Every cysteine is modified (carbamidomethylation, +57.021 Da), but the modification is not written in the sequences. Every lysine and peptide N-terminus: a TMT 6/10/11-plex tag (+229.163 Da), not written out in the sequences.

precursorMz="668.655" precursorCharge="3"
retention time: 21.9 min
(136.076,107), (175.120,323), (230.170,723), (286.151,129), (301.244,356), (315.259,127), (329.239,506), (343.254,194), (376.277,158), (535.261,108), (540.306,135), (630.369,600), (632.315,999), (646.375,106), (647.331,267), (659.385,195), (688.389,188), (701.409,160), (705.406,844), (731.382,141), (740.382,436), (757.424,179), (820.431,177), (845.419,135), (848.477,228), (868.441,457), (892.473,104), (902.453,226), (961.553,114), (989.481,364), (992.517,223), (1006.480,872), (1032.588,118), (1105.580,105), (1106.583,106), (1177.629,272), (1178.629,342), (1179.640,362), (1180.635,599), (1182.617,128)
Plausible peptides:
* FYEAQM(+15.99)SGNVPSWSR	99%
Monoisotopic mass: 2002.9410 Da; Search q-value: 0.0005; Observed mass: 2002.943 Da
Ions assigned: 175.12 is y1+ | 535.26 is y4+ | 632.32 is y5+ | 731.38 is y6+ | 845.42 is y7+ | 902.45 is y8+ | 989.48 is y9+ | 540.31 is b2+ | 740.38 is b4+ | 868.44 is b5+ | 136.08 is Imm-Y | 230.17 is cleaved tag

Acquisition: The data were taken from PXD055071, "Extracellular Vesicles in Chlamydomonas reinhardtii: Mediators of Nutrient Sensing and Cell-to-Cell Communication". Species: Chlamydomonas reinhardtii. Conditions of this sample: material: extracellular vesicles from culture medium. Enzymatic digestion was performed using trypsin. Acquired on Orbitrap Fusion with HCD.